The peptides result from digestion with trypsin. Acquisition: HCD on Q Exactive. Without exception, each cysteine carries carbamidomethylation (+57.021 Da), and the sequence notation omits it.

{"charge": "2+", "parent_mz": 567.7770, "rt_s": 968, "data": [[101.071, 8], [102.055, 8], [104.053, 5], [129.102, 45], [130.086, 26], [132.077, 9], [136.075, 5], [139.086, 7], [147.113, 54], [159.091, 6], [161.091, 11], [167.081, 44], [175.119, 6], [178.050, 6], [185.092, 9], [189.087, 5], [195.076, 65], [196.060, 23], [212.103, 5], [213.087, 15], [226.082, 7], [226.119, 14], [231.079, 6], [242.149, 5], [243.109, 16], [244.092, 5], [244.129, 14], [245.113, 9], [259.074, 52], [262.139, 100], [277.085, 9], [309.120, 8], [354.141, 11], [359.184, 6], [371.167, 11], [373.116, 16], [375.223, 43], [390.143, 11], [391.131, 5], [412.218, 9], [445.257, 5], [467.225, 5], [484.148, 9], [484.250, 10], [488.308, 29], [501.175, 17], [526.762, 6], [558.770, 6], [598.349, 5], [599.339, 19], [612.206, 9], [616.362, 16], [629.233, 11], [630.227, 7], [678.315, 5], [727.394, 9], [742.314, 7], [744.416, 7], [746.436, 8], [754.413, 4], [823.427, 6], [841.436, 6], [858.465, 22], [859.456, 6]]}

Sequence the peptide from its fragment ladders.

Precursor m/z 567.7770 at 2+ works out to 1133.539 Da neutral mass.

Reading the y ions from the C-terminus, with water plus a proton (19.018) as the start:
y1 147.113: +128.095 = K
y2 262.139: +115.026 = D
y3 375.223: +113.084 = L/I
y4 488.308: +113.085 = L/I
y5 616.362: +128.054 = Q
y6 744.416: +128.054 = Q
y7 858.465: +114.049 = N
Last y -> MH+ (whole peptide): 276.08 = a mass that would fit E + M(+15.99)

b series from the N-terminal end, starting value H+ (1.007):
b2 277.085: +276.078 = a mass that would fit E + M(+15.99)
b3 391.131: +114.046 = N

Partial sequence: [gap 276.078]NQQLLDK. I and L are not distinguished.

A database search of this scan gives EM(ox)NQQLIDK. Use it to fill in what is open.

276.078 = EM(ox) (calculated 276.078)
Peptide mass: 1133.539 Da (calculated).

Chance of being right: 0.99
What each peak is:
101.071: Q immonium
102.055: a(1)
104.053: M immonium
129.102: y(1)-H2O
130.086: y(1)-NH3
147.113: y(1)
213.087: b(2)-CH4SO
242.149: internal QL
243.109: internal NQ
244.129: y(2)-H2O
245.113: y(2)-NH3
259.074: b(2)-H2O
262.139: y(2)
277.085: b(2)
371.167: internal NQQ
373.116: b(3)-H2O
375.223: y(3)
390.143: internal M(ox)NQ
391.131: b(3)
484.250: internal NQQL
488.308: y(4)
501.175: b(4)-H2O
558.770: p-H2O++
598.349: y(5)-H2O
599.339: y(5)-NH3
616.362: y(5)
629.233: b(5)-H2O
630.227: b(5)-NH3
727.394: y(6)-NH3
742.314: b(6)-H2O
744.416: y(6)
841.436: y(7)-NH3
858.465: y(7)